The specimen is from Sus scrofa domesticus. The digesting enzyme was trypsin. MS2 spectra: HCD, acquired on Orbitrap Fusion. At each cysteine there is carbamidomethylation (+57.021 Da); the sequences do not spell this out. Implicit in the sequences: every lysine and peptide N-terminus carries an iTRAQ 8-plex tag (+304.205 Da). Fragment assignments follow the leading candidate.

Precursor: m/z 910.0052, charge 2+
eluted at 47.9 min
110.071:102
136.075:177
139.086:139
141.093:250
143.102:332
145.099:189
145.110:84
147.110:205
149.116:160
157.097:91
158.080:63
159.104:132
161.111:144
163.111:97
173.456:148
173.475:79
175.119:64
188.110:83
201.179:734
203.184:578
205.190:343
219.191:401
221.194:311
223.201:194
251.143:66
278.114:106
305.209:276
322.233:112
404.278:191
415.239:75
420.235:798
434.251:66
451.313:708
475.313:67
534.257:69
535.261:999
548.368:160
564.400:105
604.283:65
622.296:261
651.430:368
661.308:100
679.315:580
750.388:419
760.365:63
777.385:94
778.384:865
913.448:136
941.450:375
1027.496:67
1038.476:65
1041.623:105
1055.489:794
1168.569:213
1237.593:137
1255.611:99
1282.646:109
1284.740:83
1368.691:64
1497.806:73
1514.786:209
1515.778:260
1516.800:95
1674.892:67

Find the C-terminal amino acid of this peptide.
K = lysine.

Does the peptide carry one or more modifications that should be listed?
The answer is no.

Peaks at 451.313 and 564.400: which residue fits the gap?
The residue mass of leucine or isoleucine (L/I) is 113.084, which matches the gap of 113.087.

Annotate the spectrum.
451.313 y1 | 564.400 y2 | 651.430 y3 | 1041.623 y6 | 1284.740 y9 | 420.235 b1 | 535.261 b2 | 622.296 b3 | 679.315 b4 | 778.384 b5 | 941.450 b6 | 1055.489 b7 | 1168.569 b8 | 1255.611 b9 | 1368.691 b10 | 604.283 b3-H2O | 661.308 b4-H2O | 760.365 b5-H2O | 1038.476 b7-NH3 | 1237.593 b9-H2O | 750.388 a5 | 913.448 a6 | 1027.496 a7 | 157.097 internal GV | 278.114 internal YN | 136.075 immonium Y | 305.209 cleaved tag

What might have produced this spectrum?
DDSGVYNISLK (confidence 99%)

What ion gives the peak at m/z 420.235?
The peak at m/z 420.235 belongs to b1, i.e. the first residue (D), charge 1+.

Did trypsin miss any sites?
No missed cleavages.

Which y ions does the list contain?
y1, y2, y3, y6 and y9.

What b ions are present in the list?
b1, b2, b3, b4, b5, b6, b7, b8, b9 and b10.